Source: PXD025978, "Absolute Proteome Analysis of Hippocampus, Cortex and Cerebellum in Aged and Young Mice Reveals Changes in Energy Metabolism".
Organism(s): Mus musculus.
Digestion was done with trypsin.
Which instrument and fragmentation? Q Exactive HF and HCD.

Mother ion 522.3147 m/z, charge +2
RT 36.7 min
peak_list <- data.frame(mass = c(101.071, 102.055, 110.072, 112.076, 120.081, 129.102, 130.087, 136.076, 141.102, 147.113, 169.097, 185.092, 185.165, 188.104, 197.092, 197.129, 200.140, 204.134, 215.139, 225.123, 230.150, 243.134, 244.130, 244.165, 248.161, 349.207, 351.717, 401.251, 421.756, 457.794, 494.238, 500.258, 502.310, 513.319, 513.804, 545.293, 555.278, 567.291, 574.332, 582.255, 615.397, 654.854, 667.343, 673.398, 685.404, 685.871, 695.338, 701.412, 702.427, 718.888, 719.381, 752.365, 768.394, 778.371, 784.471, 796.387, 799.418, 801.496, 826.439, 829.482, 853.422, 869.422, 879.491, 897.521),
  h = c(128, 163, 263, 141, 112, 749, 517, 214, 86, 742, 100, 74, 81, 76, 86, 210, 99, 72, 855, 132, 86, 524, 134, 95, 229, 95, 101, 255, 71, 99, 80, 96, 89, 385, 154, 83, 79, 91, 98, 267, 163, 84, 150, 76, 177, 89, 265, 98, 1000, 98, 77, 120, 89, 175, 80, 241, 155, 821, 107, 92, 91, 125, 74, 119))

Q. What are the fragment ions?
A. 147.11 [y1 +K], 502.31 [y4 +RAQ], 615.40 [y5 +L], 702.43 [y6 +S], 351.72 [y6 2+], 801.50 [y7 +V], 401.25 [y7 2+], 457.79 [y8 2+ +L], 243.13 [b2 +EL], 897.52 [b8], 129.10 [y1-H2O], 130.09 [y1-NH3], 685.40 [y6-NH3], 784.47 [y7-NH3], 225.12 [b2-H2O], 102.06 [a1], 215.14 [a2], 513.80 [p-NH3 2+], 101.07 [imm Q]

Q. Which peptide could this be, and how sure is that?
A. ELVSLRAQK - 99%

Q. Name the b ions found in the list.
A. b2 and b8.

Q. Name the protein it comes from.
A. Thimet oligopeptidase (Thop1, Q8C1A5), residues 258 to 266.

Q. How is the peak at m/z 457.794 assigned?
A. m/z 457.794 is labelled y8 2+, which refers to the last 8 residues (LVSLRAQK), charge 2+.

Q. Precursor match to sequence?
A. Calculated m/z 522.3140 implies an error of +1.3 ppm.